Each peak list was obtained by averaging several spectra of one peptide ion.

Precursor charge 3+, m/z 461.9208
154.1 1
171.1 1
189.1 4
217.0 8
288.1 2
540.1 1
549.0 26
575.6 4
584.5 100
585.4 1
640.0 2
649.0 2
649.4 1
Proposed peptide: SEAPLNEKPATVK [strong]
Modifications: none
Chemical formula: C60H102N16O21
Theoretical neutral mass: 1382.7405 Da
Matched intensity: 95%
Cleavages seen: 2 of 12
Protein's organism: Schizosaccharomyces pombe
Stretches of unproven order: S1-E2, P4-K13
Assigned peaks: [(189.1, "a2"), (217.0, "b2"), (288.1, "b3"), (549.0, "y10++"), (575.6, "y11-H2O++"), (584.5, "y11++"), (640.0, "y12-H2O++")]

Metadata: Material from Schizosaccharomyces pombe was analysed. Method used for fragmentation: CID. Fragment masses are of low resolution, good to about 0.5 m/z.